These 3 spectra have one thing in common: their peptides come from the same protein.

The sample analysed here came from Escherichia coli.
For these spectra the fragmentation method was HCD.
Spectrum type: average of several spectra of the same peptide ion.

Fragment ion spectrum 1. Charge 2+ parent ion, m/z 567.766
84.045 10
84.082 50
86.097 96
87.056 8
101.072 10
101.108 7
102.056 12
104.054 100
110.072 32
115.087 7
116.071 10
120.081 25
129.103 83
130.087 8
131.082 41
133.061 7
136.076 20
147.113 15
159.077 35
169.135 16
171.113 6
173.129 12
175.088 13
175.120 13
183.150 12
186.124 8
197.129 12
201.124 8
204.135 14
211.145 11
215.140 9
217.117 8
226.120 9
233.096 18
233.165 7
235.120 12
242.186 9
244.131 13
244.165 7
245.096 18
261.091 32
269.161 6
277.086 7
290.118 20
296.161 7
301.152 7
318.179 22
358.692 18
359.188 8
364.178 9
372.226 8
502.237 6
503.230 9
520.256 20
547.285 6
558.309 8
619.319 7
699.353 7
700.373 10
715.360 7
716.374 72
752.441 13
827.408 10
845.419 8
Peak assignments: 147.113 -> y1+; 204.135 -> y2+; 318.179 -> y3+; 520.256 -> y4+; 619.319 -> y5+; 716.374 -> y6+; 358.692 -> y6++; 845.419 -> y7+; 159.077 -> b2+; 290.118 -> b3+; 129.103 -> y1-H2O+; 130.087 -> y1-NH3+; 186.124 -> y2-H2O+; 301.152 -> y3-NH3+; 502.237 -> y4-H2O+; 503.230 -> y4-NH3+; 699.353 -> y6-NH3+; 827.408 -> y7-H2O+; 131.082 -> a2+; 84.045 -> E-H2O immonium; 84.082 -> K-NH3 immonium; 87.056 -> N immonium; 101.108 -> K immonium; 102.056 -> E immonium; 104.054 -> M immonium; 359.188 -> y6++ 13C
Top candidate: SAMEPVW(ox)NGK
Probability correct: 99%

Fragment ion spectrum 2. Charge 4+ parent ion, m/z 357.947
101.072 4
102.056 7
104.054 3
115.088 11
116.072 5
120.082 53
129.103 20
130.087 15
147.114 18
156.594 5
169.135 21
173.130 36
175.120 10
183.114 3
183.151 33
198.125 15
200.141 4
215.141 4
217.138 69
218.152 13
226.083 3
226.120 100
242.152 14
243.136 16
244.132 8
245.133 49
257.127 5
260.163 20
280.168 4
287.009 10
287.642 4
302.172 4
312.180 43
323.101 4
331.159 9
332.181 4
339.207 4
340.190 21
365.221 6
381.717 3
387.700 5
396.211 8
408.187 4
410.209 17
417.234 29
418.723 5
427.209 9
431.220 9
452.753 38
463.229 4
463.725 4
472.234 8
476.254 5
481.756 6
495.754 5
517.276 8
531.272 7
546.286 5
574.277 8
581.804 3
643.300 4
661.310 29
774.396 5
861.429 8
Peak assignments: 175.120 -> y1+; 312.180 -> y2+; 156.594 -> y2++; 427.209 -> y3+; 574.277 -> y4+; 287.642 -> y4++; 661.310 -> y5+; 331.159 -> y5++; 774.396 -> y6+; 387.700 -> y6++; 861.429 -> y7+; 431.220 -> y7++; 245.133 -> b2+; 643.300 -> y5-H2O+; 217.138 -> a2+; 463.229 -> int. LSFD; 104.054 -> M immonium; 120.082 -> F immonium
Top candidate: LMLPISLSFDHR
Probability correct: 99%

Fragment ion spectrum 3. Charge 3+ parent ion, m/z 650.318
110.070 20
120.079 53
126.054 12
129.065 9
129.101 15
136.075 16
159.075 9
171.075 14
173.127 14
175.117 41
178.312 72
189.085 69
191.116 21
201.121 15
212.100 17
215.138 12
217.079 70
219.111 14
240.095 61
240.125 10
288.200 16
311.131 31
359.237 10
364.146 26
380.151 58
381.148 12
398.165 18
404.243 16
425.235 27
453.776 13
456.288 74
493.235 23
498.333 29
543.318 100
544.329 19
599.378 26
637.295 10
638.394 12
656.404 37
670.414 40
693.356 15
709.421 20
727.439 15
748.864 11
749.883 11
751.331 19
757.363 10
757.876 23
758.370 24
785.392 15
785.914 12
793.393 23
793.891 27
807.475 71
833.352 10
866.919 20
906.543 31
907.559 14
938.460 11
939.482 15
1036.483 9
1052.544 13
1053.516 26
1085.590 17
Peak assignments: 175.117 -> y1+; 288.200 -> y2+; 498.333 -> y4+; 599.378 -> y5+; 670.414 -> y6+; 807.475 -> y7+; 404.243 -> y7++; 906.543 -> y8+; 453.776 -> y8++; 1085.590 -> y9+; 693.356 -> y12++; 757.876 -> y13++; 793.393 -> y14++; 866.919 -> y15++; 217.079 -> b2+; 364.146 -> b3+; 748.864 -> y13-H2O++; 189.085 -> a2+; 191.116 -> int. FA-CO; 219.111 -> int. FA; 110.070 -> H immonium; 120.079 -> F immonium; 136.075 -> Y immonium; 758.370 -> y13++ 13C; 793.891 -> y14++ 13C; 907.559 -> y8+ 13C
Top candidate: SEFAENDAY(ox)VHATPLIR
Probability correct: 99%

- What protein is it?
  Dihydrolipoyllysine-residue acetyltransferase component of pyruvate dehydrogenase complex (aceF, P06959).

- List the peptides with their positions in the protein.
  SEFAENDAYVHATPLIR (318-334), SAMEPVWNGK (578-587), LMLPISLSFDHR (593-604).

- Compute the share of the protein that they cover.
  39 of 630 residues covered (6%).